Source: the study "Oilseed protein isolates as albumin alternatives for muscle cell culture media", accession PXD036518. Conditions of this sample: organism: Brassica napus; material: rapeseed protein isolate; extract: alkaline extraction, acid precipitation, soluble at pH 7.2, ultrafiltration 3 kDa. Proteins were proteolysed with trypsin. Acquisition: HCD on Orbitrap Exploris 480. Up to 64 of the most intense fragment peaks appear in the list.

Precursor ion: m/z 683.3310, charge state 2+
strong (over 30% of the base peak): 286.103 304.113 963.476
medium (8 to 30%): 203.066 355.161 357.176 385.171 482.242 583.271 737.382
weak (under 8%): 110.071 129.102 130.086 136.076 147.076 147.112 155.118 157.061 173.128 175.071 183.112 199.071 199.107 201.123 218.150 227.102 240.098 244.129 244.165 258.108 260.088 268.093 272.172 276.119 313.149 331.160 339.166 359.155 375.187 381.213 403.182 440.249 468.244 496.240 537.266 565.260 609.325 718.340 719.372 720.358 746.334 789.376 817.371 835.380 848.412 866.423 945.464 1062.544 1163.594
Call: SDTVPEQLDYAK (0.99)
Mods: none
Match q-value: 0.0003
Observed mass: 1364.647 Da
Residues the ladder does not order: S1-D2
Fragment annotation:
129.102	y1-18
130.086	y1-17
136.076	Y immonium
147.112	y1
175.071	a2
199.107	PE-28 internal
201.123	y2-17
203.066	b2
218.150	y2
227.102	PE internal
240.098	EQ-18 internal
258.108	EQ internal
276.119	a3
286.103	b3-18
304.113	b3
355.161	PEQ internal
357.176	QLD internal
375.187	a4
381.213	y3
385.171	b4-18
403.182	b4
468.244	PEQL internal
482.242	y8^2
496.240	y4
583.271	PEQLD internal
609.325	y5
719.372	y6-18
720.358	y6-17
737.382	y6
746.334	PEQLDY internal
848.412	y7-18
866.423	y7
945.464	y8-18
963.476	y8
1062.544	y9
1163.594	y10